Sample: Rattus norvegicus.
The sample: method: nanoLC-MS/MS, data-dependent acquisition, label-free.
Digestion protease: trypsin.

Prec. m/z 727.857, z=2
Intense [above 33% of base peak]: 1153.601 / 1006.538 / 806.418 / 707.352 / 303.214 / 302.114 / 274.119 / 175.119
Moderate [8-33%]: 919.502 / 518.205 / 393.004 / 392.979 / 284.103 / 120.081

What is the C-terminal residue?
Arginine [R].

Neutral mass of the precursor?
1453.699 Da, obtained as 2 × (m/z − 1.00728).

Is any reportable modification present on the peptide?
No modifications to list.

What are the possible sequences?
  DWFSIVMASDKR	confident

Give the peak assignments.
immonium F = 120.081, y1 = 175.119, a2 = 274.119, b2-H2O = 284.103, b2 = 302.114, y2 = 303.214, b4-H2O = 518.205, y6 = 707.352, y7 = 806.418, y8 = 919.502, y9 = 1006.538, y10 = 1153.601